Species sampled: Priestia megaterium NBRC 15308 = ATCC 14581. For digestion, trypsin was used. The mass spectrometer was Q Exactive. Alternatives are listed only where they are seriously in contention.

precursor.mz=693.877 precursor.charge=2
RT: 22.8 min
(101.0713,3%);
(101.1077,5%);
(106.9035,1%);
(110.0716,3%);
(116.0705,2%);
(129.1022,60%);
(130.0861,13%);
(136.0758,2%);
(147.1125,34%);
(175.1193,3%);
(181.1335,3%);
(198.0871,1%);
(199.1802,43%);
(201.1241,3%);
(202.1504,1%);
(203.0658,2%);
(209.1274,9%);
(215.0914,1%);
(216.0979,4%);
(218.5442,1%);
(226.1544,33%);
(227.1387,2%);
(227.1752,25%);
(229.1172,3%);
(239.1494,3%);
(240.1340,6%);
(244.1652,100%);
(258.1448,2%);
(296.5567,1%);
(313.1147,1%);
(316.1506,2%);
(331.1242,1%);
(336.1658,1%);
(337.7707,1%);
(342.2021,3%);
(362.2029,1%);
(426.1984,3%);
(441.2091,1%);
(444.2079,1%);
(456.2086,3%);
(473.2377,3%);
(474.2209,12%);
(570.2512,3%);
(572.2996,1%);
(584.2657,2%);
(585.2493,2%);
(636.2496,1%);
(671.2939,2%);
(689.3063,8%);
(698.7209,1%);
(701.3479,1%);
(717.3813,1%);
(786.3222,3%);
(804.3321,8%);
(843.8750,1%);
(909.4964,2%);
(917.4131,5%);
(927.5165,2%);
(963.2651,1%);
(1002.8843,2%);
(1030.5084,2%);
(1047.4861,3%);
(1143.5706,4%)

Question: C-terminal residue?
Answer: K (lysine).

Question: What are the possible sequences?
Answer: LLIDSQKETDPK
P(correct): 99%
Lower-ranked matches: none found

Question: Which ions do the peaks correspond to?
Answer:
244.17: y2
129.10: y1-H2O
199.18: a2
147.11: y1
226.15: y2-H2O
227.18: b2
130.09: y1-NH3
474.22: int KETD
240.13: int KE-H2O
101.11: immonium K
216.10: int SQ
1143.57: b10
201.12: int ID-CO
1047.49: y9
101.07: immonium Q
342.20: int LID
229.12: int ID
473.24: int SQKE
227.14: y2-NH3
316.15: int IDS
203.07: int DS
909.50: b8-H2O
927.52: b8
258.14: int KE
331.12: int DSQ
444.21: int IDSQ
717.38: y6
198.09: int SQ-H2O
572.30: b10^2
313.11: int DSQ-H2O